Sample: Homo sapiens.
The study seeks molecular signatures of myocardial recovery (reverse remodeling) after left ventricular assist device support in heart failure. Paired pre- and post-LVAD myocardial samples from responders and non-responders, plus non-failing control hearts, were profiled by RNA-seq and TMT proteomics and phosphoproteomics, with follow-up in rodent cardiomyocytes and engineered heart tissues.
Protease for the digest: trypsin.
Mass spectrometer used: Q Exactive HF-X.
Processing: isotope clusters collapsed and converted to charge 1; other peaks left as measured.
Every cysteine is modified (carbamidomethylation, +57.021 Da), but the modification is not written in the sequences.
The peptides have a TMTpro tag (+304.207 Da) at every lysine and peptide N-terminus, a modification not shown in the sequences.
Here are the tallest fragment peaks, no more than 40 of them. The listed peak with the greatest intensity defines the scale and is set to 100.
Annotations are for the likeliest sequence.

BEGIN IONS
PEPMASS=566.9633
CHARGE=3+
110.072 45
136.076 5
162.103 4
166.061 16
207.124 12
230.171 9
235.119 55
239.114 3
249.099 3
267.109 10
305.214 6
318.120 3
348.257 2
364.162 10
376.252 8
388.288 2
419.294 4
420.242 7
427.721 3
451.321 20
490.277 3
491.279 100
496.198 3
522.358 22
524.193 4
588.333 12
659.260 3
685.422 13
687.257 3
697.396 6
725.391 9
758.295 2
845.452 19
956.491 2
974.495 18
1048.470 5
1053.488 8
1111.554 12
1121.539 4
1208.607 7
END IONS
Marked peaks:
y1 +K 451.321
y2 +A 522.358
y3 +Y 685.422
y4 +C 845.452
y5 +E 974.495
y6 +H 1111.554
y7 +P 1208.607
b1 +A 376.252
b2 +D 491.279
b3 +P 588.333
b4 +H 725.391
b5++ +E 427.721
y5-H2O 956.491
a1 348.257
a4 697.396
int(PH-CO) 207.124
int(PH) 235.119
int(HE-CO) 239.114
int(HE-H2O) 249.099
int(HE) 267.109
int(PHE) 364.162
int(PHEC) 524.193
int(PHECY) 687.257
int(PHECYA) 758.295
imm H 110.072
imm Y 136.076
tag ion 305.214
Top hit: ADPHECYAK (confident)
Modifications: only the fixed ones | Calculated monoisotopic mass: 1697.8692 Da | Cleavages seen: 8 of 8 | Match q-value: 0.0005 | Protein's organism: Homo sapiens | Neutral mass: 1697.868 Da | Stretches of unproven order: none